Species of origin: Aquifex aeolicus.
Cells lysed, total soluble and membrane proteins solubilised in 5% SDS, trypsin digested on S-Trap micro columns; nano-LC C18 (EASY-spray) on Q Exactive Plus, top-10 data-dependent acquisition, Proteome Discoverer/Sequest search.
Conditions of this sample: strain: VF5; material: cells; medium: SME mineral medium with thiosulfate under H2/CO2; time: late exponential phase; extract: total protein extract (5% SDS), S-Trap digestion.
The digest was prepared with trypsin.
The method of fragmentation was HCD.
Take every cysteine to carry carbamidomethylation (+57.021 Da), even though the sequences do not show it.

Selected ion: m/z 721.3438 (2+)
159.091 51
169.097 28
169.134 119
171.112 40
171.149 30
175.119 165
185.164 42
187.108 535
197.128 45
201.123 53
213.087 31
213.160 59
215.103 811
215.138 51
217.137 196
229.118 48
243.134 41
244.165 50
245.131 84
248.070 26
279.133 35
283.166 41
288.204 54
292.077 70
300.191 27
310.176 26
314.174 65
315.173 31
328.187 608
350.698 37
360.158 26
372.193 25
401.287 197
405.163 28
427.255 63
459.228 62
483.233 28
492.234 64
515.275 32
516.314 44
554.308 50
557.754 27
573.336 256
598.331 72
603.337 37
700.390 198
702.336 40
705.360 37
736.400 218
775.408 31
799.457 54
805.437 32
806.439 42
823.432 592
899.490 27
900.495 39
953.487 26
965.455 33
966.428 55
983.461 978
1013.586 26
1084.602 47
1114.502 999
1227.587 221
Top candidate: DVIMCSYGDLLR, 99%
Molecular formula: C61H100N16O20S2
Theoretical neutral mass: 1440.6741 Da
Mass error: -0.7 ppm
Matched intensity: 80%
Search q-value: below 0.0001
Source protein: Hydrogenase expression/formation protein HypD (hypD, O67225)
Protein positions: 91-102
Precursor neutral mass: 1440.673 Da
Stretches of unproven order: D1-V2
Annotation: 175.119 is y1+, 288.204 is y2+, 401.287 is y3+, 516.314 is y4+, 573.336 is y5+, 736.400 is y6+, 823.432 is y7+, 983.461 is y8+, 492.234 is y8++, 1114.502 is y9+, 557.754 is y9++, 1227.587 is y10+, 215.103 is b2+, 328.187 is b3+, 459.228 is b4+, 965.455 is y8-H2O+, 966.428 is y8-NH3+, 483.233 is y8-H2O++, 310.176 is b3-H2O+, 187.108 is a2+, 300.191 is a3+, 185.164 is internal VI-CO, 201.123 is internal DL-CO, 213.160 is internal VI, 217.137 is internal IM-CO, 229.118 is internal DL, 245.131 is internal IM, 248.070 is internal CS, 292.077 is internal MC, 405.163 is internal IMC